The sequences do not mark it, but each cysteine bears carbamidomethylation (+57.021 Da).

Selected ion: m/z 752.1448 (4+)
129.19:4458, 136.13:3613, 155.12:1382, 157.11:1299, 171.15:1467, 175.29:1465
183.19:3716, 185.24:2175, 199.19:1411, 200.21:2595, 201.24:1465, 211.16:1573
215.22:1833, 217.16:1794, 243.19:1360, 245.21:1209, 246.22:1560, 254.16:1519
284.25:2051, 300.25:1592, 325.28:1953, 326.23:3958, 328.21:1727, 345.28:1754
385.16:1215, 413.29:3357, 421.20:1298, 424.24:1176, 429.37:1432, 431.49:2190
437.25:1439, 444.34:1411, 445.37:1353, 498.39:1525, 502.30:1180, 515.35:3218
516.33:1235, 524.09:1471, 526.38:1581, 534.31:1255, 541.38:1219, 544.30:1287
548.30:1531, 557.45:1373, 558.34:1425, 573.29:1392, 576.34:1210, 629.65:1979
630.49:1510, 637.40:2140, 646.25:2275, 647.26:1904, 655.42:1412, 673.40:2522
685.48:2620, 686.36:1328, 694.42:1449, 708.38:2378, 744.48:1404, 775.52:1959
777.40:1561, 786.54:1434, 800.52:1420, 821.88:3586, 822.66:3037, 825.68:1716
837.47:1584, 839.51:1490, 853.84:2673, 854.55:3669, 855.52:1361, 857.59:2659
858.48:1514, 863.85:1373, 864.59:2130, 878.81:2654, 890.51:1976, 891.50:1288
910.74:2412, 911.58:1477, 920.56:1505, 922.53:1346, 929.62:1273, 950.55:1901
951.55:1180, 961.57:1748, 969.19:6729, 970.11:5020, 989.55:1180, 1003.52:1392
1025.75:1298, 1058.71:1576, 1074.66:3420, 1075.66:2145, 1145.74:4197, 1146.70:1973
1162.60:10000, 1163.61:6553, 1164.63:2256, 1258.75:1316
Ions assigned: 175.29 y1 +R | 637.40 y5 | 708.38 y6 +A | 837.47 y7 +E | 950.55 y8 +I | 1162.60 y10 +PD | 920.56 y16 2+ | 969.19 y17 2+ +P | 1025.75 y18 2+ +L | 821.88 y22 3+ | 217.16 b2 +TD | 544.30 b5 +TLL | 673.40 b6 +E | 786.54 b7 +I | 857.59 b8 +A | 922.53 b17 2+ | 157.11 y1-H2O | 199.19 b2-H2O | 300.25 b3-H2O | 413.29 b4-H2O | 526.38 b5-H2O | 655.42 b6-H2O | 839.51 b8-H2O | 136.13 imm. Y | 951.55 y8 isotope | 1163.61 y10 isotope
Candidate: TDTLLEIAVLPLDSYAKPDIEANYQGR [firm]
Molecular formula: C134H213N33O45
Matched intensity: 32%
Bonds covered: 14 of 26
Residues the ladder does not order: T1-D2, T3-L5, L12-K17, P18-D19, N23-G26

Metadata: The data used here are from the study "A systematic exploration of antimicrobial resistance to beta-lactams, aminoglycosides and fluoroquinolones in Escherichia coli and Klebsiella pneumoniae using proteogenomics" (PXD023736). The sample is from Escherichia coli. The sample: material: cell pellet; medium: Mueller-Hinton II broth; time: overnight culture. The protease here was trypsin. Data were collected with HCD fragmentation on Orbitrap Fusion Lumos. The fragment scans are low resolution (about ±0.5 m/z).